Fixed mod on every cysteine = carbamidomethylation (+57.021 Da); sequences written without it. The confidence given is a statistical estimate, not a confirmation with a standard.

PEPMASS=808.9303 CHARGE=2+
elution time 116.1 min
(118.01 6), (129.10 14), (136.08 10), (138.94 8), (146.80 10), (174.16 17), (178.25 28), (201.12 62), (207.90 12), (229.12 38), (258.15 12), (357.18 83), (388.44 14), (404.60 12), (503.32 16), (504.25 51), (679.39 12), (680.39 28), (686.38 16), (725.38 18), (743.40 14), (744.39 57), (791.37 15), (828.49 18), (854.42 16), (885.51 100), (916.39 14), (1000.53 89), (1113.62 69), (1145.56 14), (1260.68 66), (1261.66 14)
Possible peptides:
- DLQFIDGPLDKVEK, probability 0.99
Mods: none | Chemical formula: C73H117N17O24 | Precursor mass error: +0.2 ppm | Matched intensity: 65% | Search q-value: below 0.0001 | Protein match: Obg-like ATPase 1 (ola-1, P91917) | Residues: 155-168
Peaks accounted for:
503.32	y4
828.49	y7
885.51	y8
1000.53	y9
1113.62	y10
1260.68	y11
229.12	b2
357.18	b3
504.25	b4
129.10	y1-H2O
258.15	y2-H2O
201.12	a2

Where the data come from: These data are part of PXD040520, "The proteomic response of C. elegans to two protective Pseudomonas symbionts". Sample organism: Caenorhabditis elegans. Sample details: material: whole body; genotype: wild type; treatment: Escherichia coli OP50 (control); time: 12 h post L4 (young adult); medium: peptone-free medium plates. The proteins had been digested by trypsin. Peptides were fragmented with HCD and the spectra were recorded on Orbitrap Fusion Lumos.